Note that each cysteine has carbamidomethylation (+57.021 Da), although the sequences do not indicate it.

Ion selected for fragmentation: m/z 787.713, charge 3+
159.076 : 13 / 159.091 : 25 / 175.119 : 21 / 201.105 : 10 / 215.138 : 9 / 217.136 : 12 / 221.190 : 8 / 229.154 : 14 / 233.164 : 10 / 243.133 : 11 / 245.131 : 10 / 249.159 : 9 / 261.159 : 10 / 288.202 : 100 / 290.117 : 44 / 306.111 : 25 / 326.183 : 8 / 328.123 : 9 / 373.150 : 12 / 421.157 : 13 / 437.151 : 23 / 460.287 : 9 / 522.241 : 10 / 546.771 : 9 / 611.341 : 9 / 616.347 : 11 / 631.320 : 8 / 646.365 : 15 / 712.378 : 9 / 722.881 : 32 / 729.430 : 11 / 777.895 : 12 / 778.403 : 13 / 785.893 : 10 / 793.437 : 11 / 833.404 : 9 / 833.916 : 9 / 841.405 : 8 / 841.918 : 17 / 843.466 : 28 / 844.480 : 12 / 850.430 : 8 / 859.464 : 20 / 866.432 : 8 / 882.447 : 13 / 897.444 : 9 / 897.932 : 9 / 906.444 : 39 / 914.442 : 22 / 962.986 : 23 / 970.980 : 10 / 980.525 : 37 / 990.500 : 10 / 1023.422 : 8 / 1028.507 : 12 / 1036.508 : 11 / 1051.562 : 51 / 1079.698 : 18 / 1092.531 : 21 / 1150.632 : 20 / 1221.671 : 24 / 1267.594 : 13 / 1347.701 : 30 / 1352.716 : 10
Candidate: TGM[+15.9949]MIEQMAMAVAHNIVNDIR, 60%; alternatively TGMM[+15.9949]IEQMAMAVAHNIVNDIR, 30%
The fragments leave the site open.
Precursor neutral mass: 2360.117 Da
Peak labels under the best match: 159.076 (b2+); 175.119 (y1+); 215.138 (internal IE-CO); 217.136 (internal MI-CO); 243.133 (internal IE); 245.131 (internal MI); 288.202 (y2+); 306.111 (b3+); 373.150 (b4-CH4SO+); 437.151 (b4+); 611.341 (y11++); 712.378 (y13++); 729.430 (y6+); 777.895 (y14++); 778.403 (y14++ isotope); 833.404 (y15-NH3++); 841.918 (y15++); 843.466 (y7+); 897.444 (y16-H2O++); 897.932 (y16-NH3++); 906.444 (y16++); 962.986 (y17++); 980.525 (y8+); 1028.507 (y18++); 1051.562 (y9+); 1150.632 (y10+); 1221.671 (y11+); 1352.716 (y12+)

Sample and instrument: The sample derives from Aquifex aeolicus. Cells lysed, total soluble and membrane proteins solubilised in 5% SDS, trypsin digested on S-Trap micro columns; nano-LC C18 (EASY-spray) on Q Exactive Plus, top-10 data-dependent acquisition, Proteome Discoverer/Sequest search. Sample details: strain: VF5; material: cells; medium: SME mineral medium with thiosulfate under H2/CO2; time: late exponential phase; extract: total protein extract (5% SDS), S-Trap digestion. Peptides were generated by digestion with trypsin. Fragmentation was done with HCD.